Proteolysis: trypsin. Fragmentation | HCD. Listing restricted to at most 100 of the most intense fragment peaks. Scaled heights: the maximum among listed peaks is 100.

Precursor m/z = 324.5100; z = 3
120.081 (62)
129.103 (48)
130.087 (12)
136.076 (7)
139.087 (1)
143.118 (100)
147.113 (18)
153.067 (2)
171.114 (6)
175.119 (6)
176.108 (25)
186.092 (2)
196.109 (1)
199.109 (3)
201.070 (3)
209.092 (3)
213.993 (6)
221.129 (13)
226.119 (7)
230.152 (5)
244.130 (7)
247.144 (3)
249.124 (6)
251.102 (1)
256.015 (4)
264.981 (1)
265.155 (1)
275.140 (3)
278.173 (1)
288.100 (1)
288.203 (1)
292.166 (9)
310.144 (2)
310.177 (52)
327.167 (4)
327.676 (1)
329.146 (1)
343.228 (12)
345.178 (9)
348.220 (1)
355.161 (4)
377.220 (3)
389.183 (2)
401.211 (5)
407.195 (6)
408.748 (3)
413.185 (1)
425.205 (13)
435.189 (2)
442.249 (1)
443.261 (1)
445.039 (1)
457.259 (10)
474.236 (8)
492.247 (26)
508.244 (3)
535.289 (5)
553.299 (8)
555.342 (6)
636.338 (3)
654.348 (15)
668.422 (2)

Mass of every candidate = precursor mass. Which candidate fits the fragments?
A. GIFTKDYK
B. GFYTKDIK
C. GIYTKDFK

A. Ion matches (b and y): 8 for A, 1 for B and 3 for C.

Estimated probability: 0.90
Ions assigned:
120.081: imm(F)
129.103: y1-H2O
130.087: y1-NH3
136.076: imm(Y)
143.118: a2
147.113: y1
171.114: b2
221.129: int. FT-CO
230.152: int. TK
244.130: int. KD
249.124: int. FT
292.166: y2-H2O
310.177: y2
327.167: int. TKD-H2O
327.676: y5^2
345.178: int. TKD
377.220: int. FTK
401.211: y6^2
407.195: y3-H2O
425.205: y3
492.247: int. FTKD
508.244: int. TKDY
535.289: y4-H2O
553.299: y4
636.338: y5-H2O
654.348: y5